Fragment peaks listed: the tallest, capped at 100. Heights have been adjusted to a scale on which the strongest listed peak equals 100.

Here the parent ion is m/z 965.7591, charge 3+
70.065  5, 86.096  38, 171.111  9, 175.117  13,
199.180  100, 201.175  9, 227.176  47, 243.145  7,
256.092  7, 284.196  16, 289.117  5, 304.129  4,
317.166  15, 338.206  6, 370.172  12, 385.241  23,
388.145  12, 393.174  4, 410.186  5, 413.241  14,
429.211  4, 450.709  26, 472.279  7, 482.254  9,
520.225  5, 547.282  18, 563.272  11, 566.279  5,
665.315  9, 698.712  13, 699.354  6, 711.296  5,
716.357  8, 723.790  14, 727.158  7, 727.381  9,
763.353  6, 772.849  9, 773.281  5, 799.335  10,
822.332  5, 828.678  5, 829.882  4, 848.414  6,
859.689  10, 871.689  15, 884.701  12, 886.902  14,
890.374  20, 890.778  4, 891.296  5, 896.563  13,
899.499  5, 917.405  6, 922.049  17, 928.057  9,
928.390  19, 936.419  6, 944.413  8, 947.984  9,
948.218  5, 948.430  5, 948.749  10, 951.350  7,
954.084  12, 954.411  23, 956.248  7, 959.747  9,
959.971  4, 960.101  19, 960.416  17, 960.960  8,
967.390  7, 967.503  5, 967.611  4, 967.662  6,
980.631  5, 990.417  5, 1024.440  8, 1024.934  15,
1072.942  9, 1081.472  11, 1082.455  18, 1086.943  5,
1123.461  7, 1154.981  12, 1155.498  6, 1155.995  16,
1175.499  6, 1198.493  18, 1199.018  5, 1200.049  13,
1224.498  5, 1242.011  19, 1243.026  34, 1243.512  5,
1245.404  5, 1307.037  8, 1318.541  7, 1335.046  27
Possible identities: {"LLGESSFNC[+57.0215]DDISEGENKHSEPSTSR": 0.99}
Formula: C117H183N35O49S
Theoretical neutral mass: 2894.2625 Da
Error: -2.4 ppm
Explained intensity: 50%
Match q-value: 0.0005
Protein: A-kinase anchoring protein 4 (AKAP4, F6Y5Z4)
Residues: 629-654
Neutral mass: 2894.255 Da
Order not shown by the fragments: D11-I12, S13-K18, S20-E21, P22-S25
Matched peaks: 70.07 immonium P | 86.10 immonium L/I | 171.11 int(LG) | 175.12 y1 | 199.18 a2 | 227.18 b2 | 243.15 int(NK) | 284.20 b3 | 385.24 a4 | 413.24 b4 | 450.71 y8^2+ | 482.25 b5-H2O | 547.28 y5 | 563.27 y10-NH3^2+ | 716.36 b7-H2O | 763.35 y7 | 772.85 y14^2+ | 848.41 b8 | 886.90 y16^2+ | 928.06 y25^3+ | 928.39 y25^3+ 13C | 944.41 y17^2+ | 959.75 precursor-H2O^3+ | 960.10 precursor-NH3^3+ | 990.42 b9-H2O | 1024.44 y18^2+ | 1024.93 y18^2+ 13C | 1072.94 y19-NH3^2+ | 1081.47 y19^2+ | 1123.46 b10 | 1154.98 y20^2+ | 1198.49 y21^2+ | 1242.01 y22^2+ | 1335.05 y24^2+

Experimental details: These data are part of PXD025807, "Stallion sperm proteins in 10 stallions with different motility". The sample originates from Equus caballus. Experimental condition: material: spermatozoa; method: reversed-phase UHPLC, positive ESI, Q-TOF, auto MS/MS, label-free. Protein cleavage by trypsin. Spectra were acquired by CID fragmentation.